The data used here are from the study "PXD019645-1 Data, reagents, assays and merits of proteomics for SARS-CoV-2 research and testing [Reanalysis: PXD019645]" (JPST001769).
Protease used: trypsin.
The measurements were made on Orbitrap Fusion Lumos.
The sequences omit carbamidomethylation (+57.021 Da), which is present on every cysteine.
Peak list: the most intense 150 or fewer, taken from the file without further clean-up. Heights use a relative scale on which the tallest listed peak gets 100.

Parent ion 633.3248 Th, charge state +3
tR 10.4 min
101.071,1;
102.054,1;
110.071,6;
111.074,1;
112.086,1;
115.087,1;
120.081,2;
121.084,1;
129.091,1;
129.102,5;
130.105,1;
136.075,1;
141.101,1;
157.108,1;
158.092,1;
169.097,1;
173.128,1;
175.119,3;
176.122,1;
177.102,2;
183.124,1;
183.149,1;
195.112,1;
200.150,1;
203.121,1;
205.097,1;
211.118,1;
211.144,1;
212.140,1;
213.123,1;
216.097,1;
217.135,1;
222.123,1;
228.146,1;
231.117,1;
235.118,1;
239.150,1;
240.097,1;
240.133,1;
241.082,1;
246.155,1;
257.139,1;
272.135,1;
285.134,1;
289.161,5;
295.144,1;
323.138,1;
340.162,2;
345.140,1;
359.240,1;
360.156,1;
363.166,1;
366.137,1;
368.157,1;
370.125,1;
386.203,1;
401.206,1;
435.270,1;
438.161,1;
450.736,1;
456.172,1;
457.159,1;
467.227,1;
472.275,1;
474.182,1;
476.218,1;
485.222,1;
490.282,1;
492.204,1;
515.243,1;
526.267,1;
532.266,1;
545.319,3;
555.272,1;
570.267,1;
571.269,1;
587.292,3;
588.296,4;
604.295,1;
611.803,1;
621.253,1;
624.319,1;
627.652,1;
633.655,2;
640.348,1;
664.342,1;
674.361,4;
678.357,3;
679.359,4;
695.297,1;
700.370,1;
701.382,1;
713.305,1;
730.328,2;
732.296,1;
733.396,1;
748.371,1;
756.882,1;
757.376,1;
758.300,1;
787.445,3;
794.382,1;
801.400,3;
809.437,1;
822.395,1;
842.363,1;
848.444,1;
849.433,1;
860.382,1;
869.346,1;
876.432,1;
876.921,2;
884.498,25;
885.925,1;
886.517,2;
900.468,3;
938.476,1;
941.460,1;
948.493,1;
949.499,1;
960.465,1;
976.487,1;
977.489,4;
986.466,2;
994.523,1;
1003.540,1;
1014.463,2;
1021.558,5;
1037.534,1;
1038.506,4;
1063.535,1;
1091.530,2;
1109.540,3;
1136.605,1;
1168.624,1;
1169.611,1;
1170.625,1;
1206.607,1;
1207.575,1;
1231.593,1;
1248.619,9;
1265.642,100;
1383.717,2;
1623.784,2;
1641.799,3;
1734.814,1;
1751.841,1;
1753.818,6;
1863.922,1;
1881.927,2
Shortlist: {"KQEESQFHPLEWLAR": "99%"}
Elemental formula: C86H128N24O25; Precursor mass error: +2.3 ppm; Bond coverage: 12 of 14; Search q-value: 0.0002; Order not fixed by the main ion series: K1-Q2, S5-Q6
Matched peaks: 175.119 = y(1) +R, 246.155 = y(2) +A, 359.240 = y(3) +L, 545.319 = y(4) +W, 674.361 = y(5) +E, 787.445 = y(6) +L, 884.498 = y(7) +P, 1021.558 = y(8) +H, 1168.624 = y(9) +F, 1383.717 = y(11) +SQ, 756.882 = y(12)^2 +E, 1641.799 = y(13) +E, 386.203 = b(3) +KQE, 515.243 = b(4) +E, 1014.463 = b(8), 157.108 = y(1)-18, 158.092 = y(1)-17, 228.146 = y(2)-18, 1003.540 = y(8)-18, 748.371 = y(12)-17^2, 1623.784 = y(13)-18, 1751.841 = y(14)-18, 876.432 = y(14)-18^2, 876.921 = y(14)-17^2, 239.150 = b(2)-18, 240.133 = b(2)-17, 120.081 = b(2)-18^2, 713.305 = b(6)-17, 860.382 = b(7)-17, 1207.575 = b(10)-17, 604.295 = b(10)-17^2, 986.466 = a(8), 627.652 = parent-17^3, 345.140 = int. ESQ, 363.166 = int. SQF, 474.182 = int. QEES, 526.267 = int. PLEW, 101.071 = imm Q, 102.054 = imm E, 110.071 = imm H, 112.086 = imm R-17, 111.074 = imm H iso1, 176.122 = y(1) iso1